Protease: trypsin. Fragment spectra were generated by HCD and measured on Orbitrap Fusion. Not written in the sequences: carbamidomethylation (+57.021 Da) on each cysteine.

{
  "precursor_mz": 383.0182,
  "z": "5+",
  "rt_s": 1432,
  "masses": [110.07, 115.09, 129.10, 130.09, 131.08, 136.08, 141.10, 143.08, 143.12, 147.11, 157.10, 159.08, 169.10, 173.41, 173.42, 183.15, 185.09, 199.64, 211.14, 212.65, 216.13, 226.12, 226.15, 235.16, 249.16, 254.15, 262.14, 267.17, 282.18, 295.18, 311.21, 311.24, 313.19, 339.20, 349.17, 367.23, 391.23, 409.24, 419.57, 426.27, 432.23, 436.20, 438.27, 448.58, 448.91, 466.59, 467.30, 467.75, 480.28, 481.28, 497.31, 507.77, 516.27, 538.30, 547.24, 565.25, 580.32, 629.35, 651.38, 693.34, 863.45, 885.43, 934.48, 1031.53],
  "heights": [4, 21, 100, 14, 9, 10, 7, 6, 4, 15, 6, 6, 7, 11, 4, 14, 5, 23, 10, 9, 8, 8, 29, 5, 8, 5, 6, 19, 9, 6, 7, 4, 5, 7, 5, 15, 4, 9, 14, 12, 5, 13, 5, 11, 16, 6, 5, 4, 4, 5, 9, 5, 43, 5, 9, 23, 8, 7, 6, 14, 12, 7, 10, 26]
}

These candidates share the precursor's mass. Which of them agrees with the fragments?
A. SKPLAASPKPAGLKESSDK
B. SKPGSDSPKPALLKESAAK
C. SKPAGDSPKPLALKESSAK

Option A. b and y ions that find a matching peak: 21 for A, 4 for B and 5 for C.

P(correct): 99%
Labelled peaks:
int. AA-CO: 115.09
y(1)-H2O: 129.10
y(1)-NH3: 130.09
int. AS-CO: 131.08
int. PA-CO: 141.10
int. AA: 143.08
y(1): 147.11
b(3)(2+): 157.10
int. AS: 159.08
int. PA: 169.10
int. PL-CO: 183.15
int. SP: 185.09
int. PL: 211.14
b(2): 216.13
int. PAG: 226.12
int. KP: 226.15
b(5)(2+): 249.16
y(2): 262.14
int. PLA: 282.18
b(3)-H2O: 295.18
b(3): 313.19
int. PAGL: 339.20
y(3): 349.17
b(4)-NH3: 409.24
y(12)(3+): 419.57
b(4): 426.27
y(8)(2+): 432.23
y(4): 436.20
y(13)(3+): 448.58
y(13)(3+) 13C: 448.91
int. PAGLK: 467.30
y(9)(2+): 467.75
b(5)-NH3: 480.28
b(5): 497.31
y(10)(2+): 516.27
y(5)-H2O: 547.24
y(5): 565.25
y(11)(2+): 580.32
y(6): 693.34
y(8): 863.45
y(9): 934.48
y(10): 1031.53